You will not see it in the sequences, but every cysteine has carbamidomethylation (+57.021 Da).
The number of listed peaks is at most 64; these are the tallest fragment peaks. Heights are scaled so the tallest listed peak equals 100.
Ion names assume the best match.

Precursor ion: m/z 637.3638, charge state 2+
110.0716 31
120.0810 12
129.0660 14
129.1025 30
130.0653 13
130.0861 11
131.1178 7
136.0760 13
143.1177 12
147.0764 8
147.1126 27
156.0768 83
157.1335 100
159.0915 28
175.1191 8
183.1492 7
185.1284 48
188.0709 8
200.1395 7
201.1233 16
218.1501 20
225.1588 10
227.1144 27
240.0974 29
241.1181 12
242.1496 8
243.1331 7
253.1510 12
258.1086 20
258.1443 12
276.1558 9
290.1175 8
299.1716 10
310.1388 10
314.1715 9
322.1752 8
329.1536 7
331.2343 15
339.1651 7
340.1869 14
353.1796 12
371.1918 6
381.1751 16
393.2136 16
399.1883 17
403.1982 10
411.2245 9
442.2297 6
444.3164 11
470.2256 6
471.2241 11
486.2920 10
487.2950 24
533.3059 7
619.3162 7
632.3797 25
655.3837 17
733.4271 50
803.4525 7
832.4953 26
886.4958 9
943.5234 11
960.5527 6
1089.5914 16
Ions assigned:
147.1126 → y1
218.1501 → y2
331.2343 → y3
444.3164 → y4
632.3797 → y6
733.4271 → y7
832.4953 → y8
960.5527 → y9
1089.5914 → y10
185.1284 → b2
314.1715 → b3
442.2297 → b4
129.1025 → y1-H2O
130.0861 → y1-NH3
200.1395 → y2-H2O
201.1233 → y2-NH3
943.5234 → y9-NH3
157.1335 → a2
258.1443 → int VTG
290.1175 → int TGM
353.1796 → int IEQ-H2O
371.1918 → int IEQ
403.1982 → int TGML
Proposed peptide: AIEQVTGMLLAK
Confidence in the match: 0.99
Not ruled out: none close
Mods: none
Chemical formula: C56H100N14O17S
Calculated mass: 1272.7112 Da
Precursor mass error: +1.5 ppm
Explained intensity: 45%
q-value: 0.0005
Protein match: Heat shock 70 kDa protein 4L (Hspa4l, P48722)
Protein positions: 113-124
Order taken from the database: A1-I2, G7-M8

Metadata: Source organism: Mus musculus. Recorded for this sample: material: testis; genotype: wild type; time: adult; extract: immunoprecipitate. Protease for the digest: trypsin. Data acquired on Q Exactive. Fragments with a clear isotope pattern were recalculated as singly charged ions.